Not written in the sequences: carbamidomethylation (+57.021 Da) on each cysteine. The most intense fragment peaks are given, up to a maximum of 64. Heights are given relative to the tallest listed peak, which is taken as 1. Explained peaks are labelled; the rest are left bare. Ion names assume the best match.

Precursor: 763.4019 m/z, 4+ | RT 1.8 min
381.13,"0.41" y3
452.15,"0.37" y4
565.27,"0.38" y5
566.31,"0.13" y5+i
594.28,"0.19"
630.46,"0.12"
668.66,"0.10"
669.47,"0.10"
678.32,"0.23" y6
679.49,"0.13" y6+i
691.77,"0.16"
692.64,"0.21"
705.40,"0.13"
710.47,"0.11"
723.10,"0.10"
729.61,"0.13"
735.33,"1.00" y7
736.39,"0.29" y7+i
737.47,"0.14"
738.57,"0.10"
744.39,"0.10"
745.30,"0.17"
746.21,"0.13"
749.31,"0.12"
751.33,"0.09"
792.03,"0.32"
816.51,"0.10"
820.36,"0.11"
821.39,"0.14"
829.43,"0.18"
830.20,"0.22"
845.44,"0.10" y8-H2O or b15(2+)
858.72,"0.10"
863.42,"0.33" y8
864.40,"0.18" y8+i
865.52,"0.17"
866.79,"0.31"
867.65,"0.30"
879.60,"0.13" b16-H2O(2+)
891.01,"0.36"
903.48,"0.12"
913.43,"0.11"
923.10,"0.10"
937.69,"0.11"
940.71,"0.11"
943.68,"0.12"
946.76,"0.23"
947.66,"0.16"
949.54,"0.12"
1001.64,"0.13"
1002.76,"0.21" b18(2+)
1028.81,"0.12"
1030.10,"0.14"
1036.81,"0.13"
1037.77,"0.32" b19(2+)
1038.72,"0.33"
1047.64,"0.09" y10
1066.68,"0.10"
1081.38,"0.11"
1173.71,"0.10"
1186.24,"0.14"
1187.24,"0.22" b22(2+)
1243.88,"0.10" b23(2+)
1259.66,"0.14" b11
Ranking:
1. VLLLDNLSDYIKPGM[Oxidation]SVEAIQGIIASM[Oxidation]K	0.90
PTMs: oxidation on M15 and oxidation on M27
Monoisotopic mass: 3049.6079 Da
Intensity explained: 40%
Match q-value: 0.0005

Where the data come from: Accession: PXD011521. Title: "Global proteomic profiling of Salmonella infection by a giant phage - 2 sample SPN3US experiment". Protease: trypsin. Tandem mass spectra were obtained on LTQ Orbitrap Velos. Fragments were measured at unit resolution, so match them within 0.5 m/z.